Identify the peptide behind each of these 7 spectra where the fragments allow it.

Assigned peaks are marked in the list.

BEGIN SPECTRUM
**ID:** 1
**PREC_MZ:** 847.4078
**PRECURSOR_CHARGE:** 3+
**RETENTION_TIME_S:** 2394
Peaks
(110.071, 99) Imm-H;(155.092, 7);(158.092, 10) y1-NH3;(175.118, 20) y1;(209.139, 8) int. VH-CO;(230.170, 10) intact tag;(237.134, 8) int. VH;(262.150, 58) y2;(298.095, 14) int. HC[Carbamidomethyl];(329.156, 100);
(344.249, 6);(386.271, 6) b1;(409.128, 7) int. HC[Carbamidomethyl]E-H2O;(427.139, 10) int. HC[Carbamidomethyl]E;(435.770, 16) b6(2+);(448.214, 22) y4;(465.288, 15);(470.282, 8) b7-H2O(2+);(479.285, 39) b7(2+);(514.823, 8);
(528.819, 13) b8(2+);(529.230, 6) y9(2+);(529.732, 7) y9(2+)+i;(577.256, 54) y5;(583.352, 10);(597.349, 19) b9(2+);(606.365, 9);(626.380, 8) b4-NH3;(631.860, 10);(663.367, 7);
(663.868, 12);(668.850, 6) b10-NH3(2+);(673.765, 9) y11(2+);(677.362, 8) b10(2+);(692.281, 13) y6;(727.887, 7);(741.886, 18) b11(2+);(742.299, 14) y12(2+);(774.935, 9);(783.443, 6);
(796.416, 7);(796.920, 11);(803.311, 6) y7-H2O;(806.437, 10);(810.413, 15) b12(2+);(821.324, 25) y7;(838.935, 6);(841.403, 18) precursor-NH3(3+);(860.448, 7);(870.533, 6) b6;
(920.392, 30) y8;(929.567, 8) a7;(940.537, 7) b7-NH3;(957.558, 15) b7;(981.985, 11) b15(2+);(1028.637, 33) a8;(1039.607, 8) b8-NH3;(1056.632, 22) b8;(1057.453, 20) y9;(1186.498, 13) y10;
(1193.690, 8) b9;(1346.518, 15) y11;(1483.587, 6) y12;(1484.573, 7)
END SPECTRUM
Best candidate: [TMT6plex]-RVSALNSVHC[Carbamidomethyl]EHVEDEGESR at M+1
Estimated confidence: almost certain, 99%
Theoretical neutral mass: 2538.2084 Da
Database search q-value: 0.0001
Observed mass: 2539.202 Da (M+1 peak)

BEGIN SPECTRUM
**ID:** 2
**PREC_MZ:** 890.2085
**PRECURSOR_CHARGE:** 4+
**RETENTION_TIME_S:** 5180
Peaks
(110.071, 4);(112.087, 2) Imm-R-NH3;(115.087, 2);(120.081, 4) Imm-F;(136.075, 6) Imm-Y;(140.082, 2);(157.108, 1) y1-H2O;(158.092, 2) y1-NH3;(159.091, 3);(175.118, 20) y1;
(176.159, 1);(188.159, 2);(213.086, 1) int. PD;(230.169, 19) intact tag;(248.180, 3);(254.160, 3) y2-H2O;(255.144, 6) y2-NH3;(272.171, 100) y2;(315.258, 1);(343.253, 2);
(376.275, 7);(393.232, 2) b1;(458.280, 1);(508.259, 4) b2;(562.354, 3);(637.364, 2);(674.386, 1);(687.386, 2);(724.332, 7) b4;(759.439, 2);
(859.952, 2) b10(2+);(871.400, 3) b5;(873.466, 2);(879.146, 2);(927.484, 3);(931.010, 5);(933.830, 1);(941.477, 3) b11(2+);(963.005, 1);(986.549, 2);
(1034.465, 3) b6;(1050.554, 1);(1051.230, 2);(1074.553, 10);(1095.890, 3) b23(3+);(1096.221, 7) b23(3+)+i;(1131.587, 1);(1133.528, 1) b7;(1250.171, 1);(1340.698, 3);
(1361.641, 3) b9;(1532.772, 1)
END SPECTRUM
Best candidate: [TMT6plex]-YDTDFYVLDK[TMT6plex]YPLAVRPFYTM[Oxidation]PDPR at M+1
Estimated confidence: highly likely, 95%
Theoretical neutral mass: 3555.8154 Da
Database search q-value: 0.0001
Observed mass: 3556.805 Da (M+1 peak)

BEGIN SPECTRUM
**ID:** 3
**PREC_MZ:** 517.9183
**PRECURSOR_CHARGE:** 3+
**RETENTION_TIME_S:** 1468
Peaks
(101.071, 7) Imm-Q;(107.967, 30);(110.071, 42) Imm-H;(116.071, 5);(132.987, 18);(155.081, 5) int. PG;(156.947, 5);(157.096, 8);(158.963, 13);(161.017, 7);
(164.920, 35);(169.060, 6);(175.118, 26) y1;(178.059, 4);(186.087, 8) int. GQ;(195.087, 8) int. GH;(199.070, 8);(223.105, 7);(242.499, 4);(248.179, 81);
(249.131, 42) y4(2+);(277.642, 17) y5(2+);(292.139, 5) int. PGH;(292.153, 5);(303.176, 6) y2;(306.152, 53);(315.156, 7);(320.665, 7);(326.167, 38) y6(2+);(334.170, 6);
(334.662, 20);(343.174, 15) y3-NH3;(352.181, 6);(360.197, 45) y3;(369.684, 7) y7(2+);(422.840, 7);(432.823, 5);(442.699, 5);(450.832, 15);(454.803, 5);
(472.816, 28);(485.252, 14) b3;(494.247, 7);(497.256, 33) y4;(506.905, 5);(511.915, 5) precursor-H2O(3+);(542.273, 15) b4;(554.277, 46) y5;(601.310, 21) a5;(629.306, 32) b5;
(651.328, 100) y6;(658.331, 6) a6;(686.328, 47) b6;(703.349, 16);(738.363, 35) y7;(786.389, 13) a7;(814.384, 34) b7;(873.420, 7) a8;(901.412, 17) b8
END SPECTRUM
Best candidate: [TMT6plex]-Q[Ammonia-loss]GSGSGQSPGHGQR
Estimated confidence: about even, 60%
Lower-ranked matches: [TMT6plex]-QGSGSGQ[Ammonia-loss]SPGHGQR, less likely, 10%
The doubt is over which residue is modified.
Observed mass: 1550.733 Da

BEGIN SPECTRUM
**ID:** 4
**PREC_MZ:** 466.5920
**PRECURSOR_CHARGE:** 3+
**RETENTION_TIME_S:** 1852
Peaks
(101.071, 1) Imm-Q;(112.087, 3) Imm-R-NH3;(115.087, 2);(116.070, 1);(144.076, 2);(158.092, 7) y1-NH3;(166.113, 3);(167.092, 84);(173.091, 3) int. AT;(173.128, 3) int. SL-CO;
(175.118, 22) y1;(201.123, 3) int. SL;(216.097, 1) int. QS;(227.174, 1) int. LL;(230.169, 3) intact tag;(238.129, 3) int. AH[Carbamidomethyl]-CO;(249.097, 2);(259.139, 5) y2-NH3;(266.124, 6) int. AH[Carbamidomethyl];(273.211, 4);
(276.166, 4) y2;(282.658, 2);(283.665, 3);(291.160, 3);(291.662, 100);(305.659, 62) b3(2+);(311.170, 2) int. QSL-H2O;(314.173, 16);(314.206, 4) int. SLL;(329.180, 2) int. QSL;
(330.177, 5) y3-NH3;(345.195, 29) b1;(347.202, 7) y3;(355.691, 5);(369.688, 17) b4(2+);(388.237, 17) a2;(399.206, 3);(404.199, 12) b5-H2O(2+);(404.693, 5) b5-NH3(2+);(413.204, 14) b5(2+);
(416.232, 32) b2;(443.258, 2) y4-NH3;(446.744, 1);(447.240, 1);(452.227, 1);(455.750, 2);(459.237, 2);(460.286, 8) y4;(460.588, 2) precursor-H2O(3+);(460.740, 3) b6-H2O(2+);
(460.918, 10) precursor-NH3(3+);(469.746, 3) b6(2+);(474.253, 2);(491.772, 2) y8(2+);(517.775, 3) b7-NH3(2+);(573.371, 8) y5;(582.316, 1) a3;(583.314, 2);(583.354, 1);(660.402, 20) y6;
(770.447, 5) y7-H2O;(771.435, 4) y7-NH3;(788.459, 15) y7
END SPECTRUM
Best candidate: [TMT6plex]-DAH[Carbamidomethyl]QSLLATR
Estimated confidence: highly likely, 90%
Theoretical neutral mass: 1396.7626 Da
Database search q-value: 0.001
Observed mass: 1396.754 Da

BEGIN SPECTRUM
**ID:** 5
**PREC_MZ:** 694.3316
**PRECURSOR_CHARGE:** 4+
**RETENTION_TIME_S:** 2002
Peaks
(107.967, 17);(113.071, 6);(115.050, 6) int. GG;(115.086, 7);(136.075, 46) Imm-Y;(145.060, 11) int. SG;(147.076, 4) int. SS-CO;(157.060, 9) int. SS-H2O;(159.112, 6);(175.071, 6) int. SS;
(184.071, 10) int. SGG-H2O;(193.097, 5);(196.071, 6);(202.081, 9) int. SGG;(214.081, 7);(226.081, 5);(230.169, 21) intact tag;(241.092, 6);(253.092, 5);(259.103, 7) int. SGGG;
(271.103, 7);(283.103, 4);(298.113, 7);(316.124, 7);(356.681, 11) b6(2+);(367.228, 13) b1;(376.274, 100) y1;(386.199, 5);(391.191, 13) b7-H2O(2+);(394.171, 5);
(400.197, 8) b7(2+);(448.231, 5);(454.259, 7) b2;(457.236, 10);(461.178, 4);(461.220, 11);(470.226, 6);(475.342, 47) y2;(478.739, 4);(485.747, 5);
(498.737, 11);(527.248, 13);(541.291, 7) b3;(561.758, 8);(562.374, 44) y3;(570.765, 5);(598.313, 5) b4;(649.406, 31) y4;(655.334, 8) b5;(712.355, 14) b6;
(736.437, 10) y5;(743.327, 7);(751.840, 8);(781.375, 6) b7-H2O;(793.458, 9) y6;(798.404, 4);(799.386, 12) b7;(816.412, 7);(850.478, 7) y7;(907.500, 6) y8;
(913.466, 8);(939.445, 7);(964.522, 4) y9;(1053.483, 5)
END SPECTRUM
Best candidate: [TMT6plex]-HSSGGGSRGGSSSGGGYGSGGGGSSSVK[TMT6plex] at M+2
Estimated confidence: highly likely, 90%
Theoretical neutral mass: 2771.3225 Da
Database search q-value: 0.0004
Observed mass: 2773.297 Da (M+2 peak)

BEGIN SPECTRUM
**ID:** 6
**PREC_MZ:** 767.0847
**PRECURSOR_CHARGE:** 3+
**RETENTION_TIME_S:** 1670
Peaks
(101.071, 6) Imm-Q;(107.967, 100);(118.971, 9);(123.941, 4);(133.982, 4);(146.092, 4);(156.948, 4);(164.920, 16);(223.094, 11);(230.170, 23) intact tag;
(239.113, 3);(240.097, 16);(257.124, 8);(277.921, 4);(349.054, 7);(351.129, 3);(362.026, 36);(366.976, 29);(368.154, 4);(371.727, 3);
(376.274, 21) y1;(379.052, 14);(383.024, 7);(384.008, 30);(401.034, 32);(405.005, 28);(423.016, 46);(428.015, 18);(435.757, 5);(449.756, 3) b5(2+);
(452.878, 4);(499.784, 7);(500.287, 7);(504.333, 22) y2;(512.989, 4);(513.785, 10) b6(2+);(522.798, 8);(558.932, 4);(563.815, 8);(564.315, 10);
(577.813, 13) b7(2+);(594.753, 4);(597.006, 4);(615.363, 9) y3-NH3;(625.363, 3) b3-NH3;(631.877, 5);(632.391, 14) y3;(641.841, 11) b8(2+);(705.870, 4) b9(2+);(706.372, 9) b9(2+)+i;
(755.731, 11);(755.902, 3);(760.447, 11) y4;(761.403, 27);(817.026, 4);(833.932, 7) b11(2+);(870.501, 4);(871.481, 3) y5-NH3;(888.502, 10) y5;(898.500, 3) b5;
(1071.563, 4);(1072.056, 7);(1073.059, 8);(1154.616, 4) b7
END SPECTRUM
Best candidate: [TMT6plex]-RQQQQQQQQQQQQK[TMT6plex] at M+1
Estimated confidence: almost certain, 99%
Theoretical neutral mass: 2297.2354 Da
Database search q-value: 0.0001
Observed mass: 2298.232 Da (M+1 peak)

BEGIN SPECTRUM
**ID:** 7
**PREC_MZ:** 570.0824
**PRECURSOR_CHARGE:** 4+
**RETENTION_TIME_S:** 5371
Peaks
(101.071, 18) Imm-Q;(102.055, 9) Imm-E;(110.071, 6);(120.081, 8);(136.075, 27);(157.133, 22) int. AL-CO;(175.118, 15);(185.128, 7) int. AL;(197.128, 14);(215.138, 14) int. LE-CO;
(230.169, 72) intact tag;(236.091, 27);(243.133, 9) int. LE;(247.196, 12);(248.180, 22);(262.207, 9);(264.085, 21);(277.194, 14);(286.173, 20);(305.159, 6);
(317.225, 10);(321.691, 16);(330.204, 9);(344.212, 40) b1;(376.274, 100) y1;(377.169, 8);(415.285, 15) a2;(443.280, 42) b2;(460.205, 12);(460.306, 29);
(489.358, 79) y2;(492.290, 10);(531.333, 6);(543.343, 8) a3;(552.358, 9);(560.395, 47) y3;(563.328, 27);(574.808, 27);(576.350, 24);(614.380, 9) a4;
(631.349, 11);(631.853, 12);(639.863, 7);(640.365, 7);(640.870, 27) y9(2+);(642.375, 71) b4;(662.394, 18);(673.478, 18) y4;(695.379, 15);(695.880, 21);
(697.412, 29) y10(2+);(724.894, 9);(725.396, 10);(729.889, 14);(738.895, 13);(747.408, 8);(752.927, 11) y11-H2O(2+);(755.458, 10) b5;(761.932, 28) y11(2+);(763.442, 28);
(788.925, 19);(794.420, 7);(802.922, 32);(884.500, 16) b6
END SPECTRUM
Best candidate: [TMT6plex]-NVQALEIELQSQLALK[TMT6plex] and a sodium ion in place of a proton (+21.982 Da), position not fixed by the fragments
Estimated confidence: highly likely, 90%
Observed mass: 2276.300 Da

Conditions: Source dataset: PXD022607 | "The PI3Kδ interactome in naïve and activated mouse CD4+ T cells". Species sampled: Mus musculus. Experimental condition: material: CD4+ T cell blasts; extract: streptavidin affinity purification; mixed: p110δ-AviTag vs control pull-down, unstimulated vs TCR-stimulated. Protease: trypsin. Recorded with HCD fragmentation (instrument: Q Exactive Plus).